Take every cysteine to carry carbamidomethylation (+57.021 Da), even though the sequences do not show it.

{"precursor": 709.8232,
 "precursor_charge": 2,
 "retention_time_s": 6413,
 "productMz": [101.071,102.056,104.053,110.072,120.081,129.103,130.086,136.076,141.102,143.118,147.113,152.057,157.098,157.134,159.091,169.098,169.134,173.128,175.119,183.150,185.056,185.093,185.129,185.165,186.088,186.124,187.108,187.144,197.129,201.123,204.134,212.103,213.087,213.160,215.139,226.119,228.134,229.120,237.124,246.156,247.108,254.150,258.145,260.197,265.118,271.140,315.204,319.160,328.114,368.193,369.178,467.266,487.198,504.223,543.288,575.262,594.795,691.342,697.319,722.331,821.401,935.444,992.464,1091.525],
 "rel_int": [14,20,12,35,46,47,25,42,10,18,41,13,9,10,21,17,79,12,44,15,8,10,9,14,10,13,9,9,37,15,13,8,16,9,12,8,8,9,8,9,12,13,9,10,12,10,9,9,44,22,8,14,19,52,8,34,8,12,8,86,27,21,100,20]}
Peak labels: -
Best match: not identified
Neutral mass: 1417.632 Da

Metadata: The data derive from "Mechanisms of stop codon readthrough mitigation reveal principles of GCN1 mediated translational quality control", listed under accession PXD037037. The study covers Caenorhabditis elegans and Homo sapiens. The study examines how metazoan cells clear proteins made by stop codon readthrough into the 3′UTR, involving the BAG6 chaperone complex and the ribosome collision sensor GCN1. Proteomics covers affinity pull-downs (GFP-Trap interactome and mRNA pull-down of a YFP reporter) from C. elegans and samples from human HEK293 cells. The digestion used trypsin. The instrument in this experiment was Q Exactive HF; ions were fragmented by HCD.